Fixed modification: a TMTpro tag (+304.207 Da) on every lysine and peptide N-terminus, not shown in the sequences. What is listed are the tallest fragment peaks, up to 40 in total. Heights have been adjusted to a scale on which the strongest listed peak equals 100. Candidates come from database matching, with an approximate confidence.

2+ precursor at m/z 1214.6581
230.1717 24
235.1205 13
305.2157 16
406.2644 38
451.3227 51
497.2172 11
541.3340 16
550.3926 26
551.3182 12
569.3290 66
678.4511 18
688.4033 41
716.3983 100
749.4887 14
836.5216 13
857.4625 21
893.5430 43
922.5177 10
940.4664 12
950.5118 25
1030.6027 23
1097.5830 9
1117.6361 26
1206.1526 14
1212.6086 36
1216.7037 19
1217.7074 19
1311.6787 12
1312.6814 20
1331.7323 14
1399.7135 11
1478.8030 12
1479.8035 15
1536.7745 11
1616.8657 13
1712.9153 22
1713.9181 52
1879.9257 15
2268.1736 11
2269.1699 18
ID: TYFPHFDVSHGSAQVK
Match probability: 0.99
Modifications: only the fixed ones
Chemical formula: C100[13C]14H168N24[15N]4O30
Precursor mass error: +7.6 ppm
Explained intensity: 78%
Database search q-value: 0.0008
Measured neutral mass: 2427.302 Da
Ion assignments:
235.1205 int(PH)
305.2157 cleaved tag
406.2644 b1
451.3227 y1
497.2172 int(PHFD)
541.3340 a2
550.3926 y2
551.3182 b2-H2O
569.3290 b2
678.4511 y3
688.4033 a3
716.3983 b3
749.4887 y4
836.5216 y5
893.5430 y6
922.5177 a5
950.5118 b5
1030.6027 y7
1097.5830 b6
1117.6361 y8
1206.1526 p-NH3(2+)
1212.6086 b7
1216.7037 y9
1217.7074 y9 isotope
1311.6787 b8
1331.7323 y10
1478.8030 y11
1479.8035 y11 isotope
1712.9153 y13

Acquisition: Taxon: Mus musculus. Hippocampal tissue fractions run on short gels, in-gel trypsin digestion, TMT18-plex labelling, pooled, basic pH RP fractionation, nano C18 90 min gradient LC-MS/MS on Orbitrap Exploris 480, data-dependent HCD. Recorded for this sample: run type: fraction series; material: hippocampus; fraction: 11. The proteins were cleaved with trypsin. Spectra were recorded on Orbitrap Exploris 480 using HCD fragmentation.